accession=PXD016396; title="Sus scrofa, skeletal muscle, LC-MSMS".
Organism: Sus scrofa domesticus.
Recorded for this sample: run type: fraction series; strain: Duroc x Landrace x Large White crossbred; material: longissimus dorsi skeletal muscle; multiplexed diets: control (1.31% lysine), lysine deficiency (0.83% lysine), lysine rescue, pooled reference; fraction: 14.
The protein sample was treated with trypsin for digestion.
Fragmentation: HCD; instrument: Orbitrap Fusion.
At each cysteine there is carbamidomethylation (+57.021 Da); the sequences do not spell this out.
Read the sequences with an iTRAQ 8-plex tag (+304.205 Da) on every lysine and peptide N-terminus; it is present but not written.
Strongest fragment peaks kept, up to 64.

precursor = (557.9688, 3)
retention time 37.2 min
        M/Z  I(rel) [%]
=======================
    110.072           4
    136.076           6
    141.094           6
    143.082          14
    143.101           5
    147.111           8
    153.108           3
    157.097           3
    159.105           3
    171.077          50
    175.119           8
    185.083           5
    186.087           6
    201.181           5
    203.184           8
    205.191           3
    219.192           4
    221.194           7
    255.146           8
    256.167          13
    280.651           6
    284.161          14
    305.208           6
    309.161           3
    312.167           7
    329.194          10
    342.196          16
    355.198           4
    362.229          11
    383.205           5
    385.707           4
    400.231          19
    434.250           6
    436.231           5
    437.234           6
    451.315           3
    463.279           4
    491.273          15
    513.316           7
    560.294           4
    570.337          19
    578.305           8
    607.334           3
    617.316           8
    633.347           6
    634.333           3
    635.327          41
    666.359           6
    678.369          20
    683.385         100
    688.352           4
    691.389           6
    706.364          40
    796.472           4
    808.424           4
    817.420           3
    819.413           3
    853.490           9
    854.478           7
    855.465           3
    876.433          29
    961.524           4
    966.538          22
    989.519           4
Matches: {"GESGAP(ox)GLP(ox)GIAGPR": "probable"}
Modified residues: oxidation on P6 and oxidation on P9
Elemental formula: C64[13C]7H118N21[15N]O24
Precursor mass error: -2.9 ppm
Share of listed intensity explained: 77%
Residues whose order the peaks leave open: G13-P14
Assignments:
ion	m/z
y7	683.39
internal P(ox)G	171.08
b4	635.33
b5	706.36
b7	876.43
y10	966.54
a5	678.37
y4	400.23
y6	570.34
y7(2+)	342.20
b2	491.27
internal P(ox)GL	284.16
internal P(ox)G-CO	143.08
b1	362.23
y3	329.19
y9	853.49
b3	578.31
b4-H2O	617.32
y2-NH3	255.15
y1	175.12
y3-NH3	312.17
y5	513.32
y7-NH3	666.36
y4-NH3	383.21
b3-H2O	560.29
a2	463.28
b5-H2O	688.35
internal AP(ox)GL	355.20
a8	961.52
y8	796.47
b8	989.52
a4	607.33
b6	819.41